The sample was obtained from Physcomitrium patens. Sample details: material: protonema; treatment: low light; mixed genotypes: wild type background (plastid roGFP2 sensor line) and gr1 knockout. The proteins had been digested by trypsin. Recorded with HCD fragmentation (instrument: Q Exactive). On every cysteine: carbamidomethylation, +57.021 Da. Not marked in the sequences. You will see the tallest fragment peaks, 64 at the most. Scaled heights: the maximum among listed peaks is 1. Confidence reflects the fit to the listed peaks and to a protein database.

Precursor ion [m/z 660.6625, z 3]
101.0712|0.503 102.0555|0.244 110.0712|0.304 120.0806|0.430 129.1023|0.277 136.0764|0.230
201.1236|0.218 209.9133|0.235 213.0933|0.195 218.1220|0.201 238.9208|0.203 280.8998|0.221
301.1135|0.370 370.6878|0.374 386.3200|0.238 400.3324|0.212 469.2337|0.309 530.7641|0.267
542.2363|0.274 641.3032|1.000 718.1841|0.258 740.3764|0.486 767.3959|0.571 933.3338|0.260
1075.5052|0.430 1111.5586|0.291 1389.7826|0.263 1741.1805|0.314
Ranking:
#1 HGAEFVVESTGVFTDKEK (prob. 90%)
Molecular formula: C88H134N22O30 | Precursor mass error: +1.0 ppm | Backbone bonds with an ion: 5 of 17 | Source protein: Glyceraldehyde-3-phosphate dehydrogenase (LOC112295454, A9RDK9) | Location: 95-112 | Protein's organism: Physcomitrium patens | Measured neutral mass: 1978.966 Da | Stretches of unproven order: H1-F5, S9-V12, F13-K18
Fragment annotation:
641.3032,b6+
767.3959,y6+
740.3764,b7+
120.0806,Imm-F
370.6878,b7++
110.0712,Imm-H
1111.5586,y10+
129.1023,y1-H2O+
542.2363,b5+
102.0555,Imm-E